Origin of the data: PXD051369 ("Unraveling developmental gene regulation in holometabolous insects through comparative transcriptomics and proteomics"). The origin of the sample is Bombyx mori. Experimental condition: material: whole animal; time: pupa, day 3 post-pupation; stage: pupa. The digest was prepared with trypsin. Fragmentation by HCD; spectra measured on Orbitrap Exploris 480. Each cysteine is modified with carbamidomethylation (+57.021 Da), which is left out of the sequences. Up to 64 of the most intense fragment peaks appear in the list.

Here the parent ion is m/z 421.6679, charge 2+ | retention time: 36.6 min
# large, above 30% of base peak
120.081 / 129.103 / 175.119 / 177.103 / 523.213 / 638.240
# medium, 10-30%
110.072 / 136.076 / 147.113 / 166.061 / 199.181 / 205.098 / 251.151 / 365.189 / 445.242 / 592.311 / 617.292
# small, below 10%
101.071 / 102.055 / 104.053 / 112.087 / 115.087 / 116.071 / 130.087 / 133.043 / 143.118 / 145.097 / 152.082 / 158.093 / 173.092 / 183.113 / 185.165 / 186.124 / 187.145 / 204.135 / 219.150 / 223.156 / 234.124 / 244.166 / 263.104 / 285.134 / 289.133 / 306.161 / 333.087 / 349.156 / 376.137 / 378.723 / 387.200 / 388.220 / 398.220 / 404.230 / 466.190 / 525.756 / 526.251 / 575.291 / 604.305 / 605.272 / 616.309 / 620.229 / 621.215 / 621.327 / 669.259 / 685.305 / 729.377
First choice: GFDGCMR
P(correct): 99%
Mods: only the fixed ones | Elemental formula: C33H51N11O11S2 | Theoretical neutral mass: 841.3211 Da | Share of listed intensity explained: 53% | Backbone bonds with an ion: 5 of 6 | Organism: Bombyx mori | Observed mass: 841.321 Da | Order taken from the database: G1-F2
What each peak is: immonium F (120.081), a2 (177.103), y5 (638.240), y4 (523.213), y1 (175.119), b2 (205.098), y2-NH3 (289.133), internal-DGC (333.087), y1-NH3 (158.093), immonium C(cam) (133.043), y5-H2O (620.229), y2 (306.161), immonium R-NH3 (112.087), y5-NH3 (621.215), y3 (466.190), internal-FD (263.104), immonium M (104.053)